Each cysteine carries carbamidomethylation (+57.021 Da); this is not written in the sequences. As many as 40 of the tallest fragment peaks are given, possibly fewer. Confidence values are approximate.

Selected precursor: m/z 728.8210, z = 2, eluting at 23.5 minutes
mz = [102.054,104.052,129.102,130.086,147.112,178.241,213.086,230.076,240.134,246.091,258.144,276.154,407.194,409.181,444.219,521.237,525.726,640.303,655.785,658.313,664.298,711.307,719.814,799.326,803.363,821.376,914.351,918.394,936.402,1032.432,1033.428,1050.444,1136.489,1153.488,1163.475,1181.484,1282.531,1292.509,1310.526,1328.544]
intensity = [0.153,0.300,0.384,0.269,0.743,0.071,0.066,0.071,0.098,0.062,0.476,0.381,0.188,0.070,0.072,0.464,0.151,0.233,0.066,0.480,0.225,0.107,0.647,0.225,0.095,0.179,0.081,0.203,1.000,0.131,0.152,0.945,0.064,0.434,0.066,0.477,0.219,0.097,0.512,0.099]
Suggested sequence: ETGRVDYDNMEK - 99%
Molecular formula: C59H93N17O24S
Monoisotopic mass: 1455.6300 Da
Explained intensity: 95%
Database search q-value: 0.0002
Species: Prevotella intermedia
Measured neutral mass: 1455.627 Da
Order not shown by the fragments: T2-R4
Assignments:
m/z 936.402: b8
m/z 1050.444: b9
m/z 147.112: y1
m/z 719.814: prec-H2O++
m/z 1310.526: b11
m/z 658.313: b6
m/z 1181.484: b10
m/z 258.144: y2-H2O
m/z 521.237: y4
m/z 1153.488: a10
m/z 129.102: y1-H2O
m/z 276.154: y2
m/z 104.052: imm(M)
m/z 130.086: y1-NH3
m/z 640.303: b6-H2O
m/z 799.326: y6
m/z 664.298: y11++
m/z 1282.531: a11
m/z 918.394: b8-H2O
m/z 407.194: y3
m/z 821.376: b7
m/z 102.054: a1
m/z 1033.428: b9-NH3
m/z 525.726: b9++
m/z 1032.432: b9-H2O
m/z 1292.509: b11-H2O
m/z 803.363: b7-H2O
m/z 914.351: y7
m/z 444.219: b4
m/z 230.076: int(DN)
m/z 1163.475: b10-H2O
m/z 213.086: b2-H2O
m/z 655.785: y11-NH3++
m/z 246.091: int(NM)

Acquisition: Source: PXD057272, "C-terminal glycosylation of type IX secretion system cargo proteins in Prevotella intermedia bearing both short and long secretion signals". Source organism: Prevotella intermedia ATCC 25611 = DSM 20706. Experimental condition: strain: ATCC 25611; medium: brain-heart infusion and tryptic soy broth with hemin, vitamin K and cysteine; time: 24 h growth. Protease used: trypsin. Tandem mass spectra were obtained on Orbitrap Fusion Lumos by means of HCD fragmentation.